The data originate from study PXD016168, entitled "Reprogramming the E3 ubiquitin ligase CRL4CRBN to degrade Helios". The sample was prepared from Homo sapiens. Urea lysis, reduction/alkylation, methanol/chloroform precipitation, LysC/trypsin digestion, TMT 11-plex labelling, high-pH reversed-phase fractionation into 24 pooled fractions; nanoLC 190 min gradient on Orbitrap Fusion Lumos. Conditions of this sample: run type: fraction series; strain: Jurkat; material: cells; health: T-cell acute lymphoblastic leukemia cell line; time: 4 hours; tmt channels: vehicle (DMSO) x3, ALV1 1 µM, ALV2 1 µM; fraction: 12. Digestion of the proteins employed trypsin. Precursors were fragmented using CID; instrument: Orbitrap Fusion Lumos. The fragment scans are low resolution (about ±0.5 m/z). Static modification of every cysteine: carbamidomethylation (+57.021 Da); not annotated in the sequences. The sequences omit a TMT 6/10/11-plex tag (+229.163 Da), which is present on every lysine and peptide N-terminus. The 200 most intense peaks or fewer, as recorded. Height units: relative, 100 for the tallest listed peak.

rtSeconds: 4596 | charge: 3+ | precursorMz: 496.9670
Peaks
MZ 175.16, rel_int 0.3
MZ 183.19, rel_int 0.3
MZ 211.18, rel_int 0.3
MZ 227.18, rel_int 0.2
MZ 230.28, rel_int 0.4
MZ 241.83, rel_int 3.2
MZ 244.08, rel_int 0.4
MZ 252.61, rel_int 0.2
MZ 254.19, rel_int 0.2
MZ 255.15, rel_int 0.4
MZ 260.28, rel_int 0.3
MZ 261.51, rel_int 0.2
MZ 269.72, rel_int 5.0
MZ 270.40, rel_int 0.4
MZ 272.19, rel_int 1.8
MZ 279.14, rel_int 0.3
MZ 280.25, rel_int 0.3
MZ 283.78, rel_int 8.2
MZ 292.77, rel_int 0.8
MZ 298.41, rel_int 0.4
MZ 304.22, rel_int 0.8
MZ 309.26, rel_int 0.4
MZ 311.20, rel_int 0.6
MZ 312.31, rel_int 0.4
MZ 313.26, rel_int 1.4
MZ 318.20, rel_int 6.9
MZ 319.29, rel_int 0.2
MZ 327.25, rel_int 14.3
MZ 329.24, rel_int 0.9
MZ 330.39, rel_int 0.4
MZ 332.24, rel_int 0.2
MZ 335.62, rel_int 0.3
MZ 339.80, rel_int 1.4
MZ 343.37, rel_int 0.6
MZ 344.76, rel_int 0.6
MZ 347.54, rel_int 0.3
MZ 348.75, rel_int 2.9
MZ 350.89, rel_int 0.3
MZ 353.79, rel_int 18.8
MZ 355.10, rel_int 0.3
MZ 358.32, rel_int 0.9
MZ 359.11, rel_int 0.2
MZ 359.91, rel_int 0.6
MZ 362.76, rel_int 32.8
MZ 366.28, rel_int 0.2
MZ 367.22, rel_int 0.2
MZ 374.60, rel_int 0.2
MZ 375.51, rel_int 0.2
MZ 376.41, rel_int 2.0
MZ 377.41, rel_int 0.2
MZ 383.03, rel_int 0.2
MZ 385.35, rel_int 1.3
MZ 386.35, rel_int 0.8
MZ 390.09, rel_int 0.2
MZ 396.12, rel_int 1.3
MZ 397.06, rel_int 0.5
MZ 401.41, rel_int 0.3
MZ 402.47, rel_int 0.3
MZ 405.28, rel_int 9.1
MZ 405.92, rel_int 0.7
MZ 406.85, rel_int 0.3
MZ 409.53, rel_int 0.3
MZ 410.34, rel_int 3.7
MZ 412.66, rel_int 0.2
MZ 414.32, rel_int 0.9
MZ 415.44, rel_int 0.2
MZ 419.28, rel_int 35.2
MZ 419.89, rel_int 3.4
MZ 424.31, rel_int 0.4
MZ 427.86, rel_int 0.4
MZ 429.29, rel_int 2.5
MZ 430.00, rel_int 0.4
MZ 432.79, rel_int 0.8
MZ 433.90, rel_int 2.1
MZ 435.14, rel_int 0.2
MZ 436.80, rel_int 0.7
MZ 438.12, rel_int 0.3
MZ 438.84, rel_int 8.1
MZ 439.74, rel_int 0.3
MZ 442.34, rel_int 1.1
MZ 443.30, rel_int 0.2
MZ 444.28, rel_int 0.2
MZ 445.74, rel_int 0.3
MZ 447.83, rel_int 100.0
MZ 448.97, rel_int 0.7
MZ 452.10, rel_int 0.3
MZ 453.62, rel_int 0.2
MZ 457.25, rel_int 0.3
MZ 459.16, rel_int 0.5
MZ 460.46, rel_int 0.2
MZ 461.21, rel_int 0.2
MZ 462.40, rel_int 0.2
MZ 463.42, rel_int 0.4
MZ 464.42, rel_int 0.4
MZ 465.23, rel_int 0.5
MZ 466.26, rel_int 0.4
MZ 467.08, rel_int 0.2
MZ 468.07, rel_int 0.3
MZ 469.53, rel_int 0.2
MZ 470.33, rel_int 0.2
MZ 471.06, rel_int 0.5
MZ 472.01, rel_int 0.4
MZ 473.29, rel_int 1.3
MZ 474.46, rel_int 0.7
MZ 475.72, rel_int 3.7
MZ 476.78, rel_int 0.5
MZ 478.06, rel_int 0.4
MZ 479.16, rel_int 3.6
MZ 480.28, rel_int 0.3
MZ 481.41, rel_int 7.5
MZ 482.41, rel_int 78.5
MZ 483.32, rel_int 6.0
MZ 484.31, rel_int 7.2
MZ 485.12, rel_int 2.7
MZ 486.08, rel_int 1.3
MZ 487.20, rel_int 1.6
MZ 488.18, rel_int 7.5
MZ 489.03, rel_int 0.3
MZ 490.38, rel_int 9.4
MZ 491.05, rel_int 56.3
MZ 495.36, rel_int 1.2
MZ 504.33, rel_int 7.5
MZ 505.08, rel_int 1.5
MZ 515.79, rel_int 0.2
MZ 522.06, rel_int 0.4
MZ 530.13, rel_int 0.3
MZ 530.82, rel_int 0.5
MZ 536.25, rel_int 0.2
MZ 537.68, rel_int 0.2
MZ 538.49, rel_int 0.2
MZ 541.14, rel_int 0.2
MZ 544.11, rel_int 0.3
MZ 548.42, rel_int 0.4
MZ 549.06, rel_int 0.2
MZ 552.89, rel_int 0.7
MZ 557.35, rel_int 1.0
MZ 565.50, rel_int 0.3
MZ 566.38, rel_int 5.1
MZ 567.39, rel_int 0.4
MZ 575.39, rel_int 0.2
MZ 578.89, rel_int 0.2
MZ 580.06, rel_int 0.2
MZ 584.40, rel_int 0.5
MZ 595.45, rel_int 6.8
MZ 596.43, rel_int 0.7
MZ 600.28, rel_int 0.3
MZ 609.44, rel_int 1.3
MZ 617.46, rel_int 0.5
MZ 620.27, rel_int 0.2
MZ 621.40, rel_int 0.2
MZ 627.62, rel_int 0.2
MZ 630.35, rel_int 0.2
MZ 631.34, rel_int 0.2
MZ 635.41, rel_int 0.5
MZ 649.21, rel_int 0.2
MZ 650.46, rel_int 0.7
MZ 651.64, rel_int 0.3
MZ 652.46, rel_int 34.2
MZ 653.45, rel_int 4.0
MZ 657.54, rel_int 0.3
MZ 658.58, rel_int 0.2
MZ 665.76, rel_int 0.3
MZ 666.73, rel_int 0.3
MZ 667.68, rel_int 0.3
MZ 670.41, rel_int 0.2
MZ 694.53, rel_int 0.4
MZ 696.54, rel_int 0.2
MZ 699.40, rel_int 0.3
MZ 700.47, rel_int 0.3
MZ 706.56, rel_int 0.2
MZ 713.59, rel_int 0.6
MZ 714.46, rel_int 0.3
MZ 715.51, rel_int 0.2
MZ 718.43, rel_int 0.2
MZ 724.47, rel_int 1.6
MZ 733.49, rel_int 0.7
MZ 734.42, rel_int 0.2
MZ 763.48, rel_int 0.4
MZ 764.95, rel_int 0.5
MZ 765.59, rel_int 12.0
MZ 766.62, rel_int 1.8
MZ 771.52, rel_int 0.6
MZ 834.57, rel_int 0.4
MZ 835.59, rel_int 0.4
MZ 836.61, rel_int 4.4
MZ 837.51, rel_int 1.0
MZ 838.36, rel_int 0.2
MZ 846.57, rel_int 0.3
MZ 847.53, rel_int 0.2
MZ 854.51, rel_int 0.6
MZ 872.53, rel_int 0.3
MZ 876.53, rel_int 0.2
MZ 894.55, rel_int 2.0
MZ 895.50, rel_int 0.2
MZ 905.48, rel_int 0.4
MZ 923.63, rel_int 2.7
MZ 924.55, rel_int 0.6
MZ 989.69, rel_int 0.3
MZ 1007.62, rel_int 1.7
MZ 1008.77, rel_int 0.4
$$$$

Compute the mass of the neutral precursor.
Neutral mass: 1487.879 Da; formula: (m/z − 1.00728) × 3.

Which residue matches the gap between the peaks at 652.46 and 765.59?
A gap of 113.13 fits leucine or isoleucine (L/I), residue mass 113.08.

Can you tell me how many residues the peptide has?
Its length is 12 residues.

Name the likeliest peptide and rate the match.
QAHSALGIPLPR
Est. probability: 0.99

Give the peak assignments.
241.83 = y4++; 283.78 = b3++; 353.79 = b5-H2O++; 362.76 = b5++; 429.29 = b2; 438.84 = b7-H2O++; 447.83 = b7++; 482.41 = y4; 483.32 = y4 isotope; 491.05 = p-H2O+++; 504.33 = b8++; 595.45 = y5; 596.43 = y5 isotope; 652.46 = y6; 653.45 = b4; 765.59 = y7; 766.62 = y7 isotope; 836.61 = y8; 894.55 = b7; 895.50 = b7 isotope; 923.63 = y9; 924.55 = y9 isotope

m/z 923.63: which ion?
Identity of m/z 923.63: y9 - the last 9 residues (SALGIPLPR), charge 1+.

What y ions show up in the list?
y4, y5, y6, y7, y8 and y9.

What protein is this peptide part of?
Armadillo repeat-containing protein 7 (ARMC7, Q9H6L4), residues 180 to 191.